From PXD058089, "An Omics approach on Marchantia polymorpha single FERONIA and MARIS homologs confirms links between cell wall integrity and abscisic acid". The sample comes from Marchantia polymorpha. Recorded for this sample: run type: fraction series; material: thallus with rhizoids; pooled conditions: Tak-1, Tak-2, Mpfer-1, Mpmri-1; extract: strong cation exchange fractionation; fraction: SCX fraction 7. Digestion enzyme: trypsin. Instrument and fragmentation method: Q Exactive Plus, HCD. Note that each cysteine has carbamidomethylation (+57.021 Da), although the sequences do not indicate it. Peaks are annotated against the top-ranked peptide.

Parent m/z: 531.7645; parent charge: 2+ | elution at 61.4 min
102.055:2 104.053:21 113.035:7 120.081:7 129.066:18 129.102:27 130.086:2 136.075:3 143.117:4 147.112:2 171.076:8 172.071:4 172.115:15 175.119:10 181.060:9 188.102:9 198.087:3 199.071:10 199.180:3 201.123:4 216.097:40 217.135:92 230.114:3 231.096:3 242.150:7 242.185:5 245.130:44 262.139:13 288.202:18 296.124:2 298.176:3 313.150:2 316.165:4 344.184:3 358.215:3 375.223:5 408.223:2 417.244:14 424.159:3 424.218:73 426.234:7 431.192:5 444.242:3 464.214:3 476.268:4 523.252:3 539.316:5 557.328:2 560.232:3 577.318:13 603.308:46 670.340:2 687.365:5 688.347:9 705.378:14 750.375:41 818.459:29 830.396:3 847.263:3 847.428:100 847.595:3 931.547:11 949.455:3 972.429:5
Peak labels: [(102.055, "E immonium"), (120.081, "F immonium"), (175.119, "y1"), (188.102, "a2"), (198.087, "b2-H2O"), (199.071, "b2-NH3"), (216.097, "b2"), (288.202, "y2"), (296.124, "b3-NH3"), (313.150, "b3"), (316.165, "internal PFA"), (417.244, "y3"), (424.218, "y7++"), (431.192, "internal PFAD"), (523.252, "prec-NH3++"), (560.232, "internal PFADE"), (603.308, "y5"), (750.375, "y6"), (830.396, "y7-NH3"), (847.428, "y7")]
Candidate: TNPFADELR (confidence 0.99)
Elemental formula: C46H71N13O16 | Calculated mass: 1061.5142 Da | Precursor error: +0.3 ppm | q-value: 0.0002 | From protein: Fructose-bisphosphate aldolase (AXG93_684s1190, A0A176W6T7) | Location: 84-92 | Protein's organism: Marchantia polymorpha | Order not shown by the fragments: T1-N2, A5-D6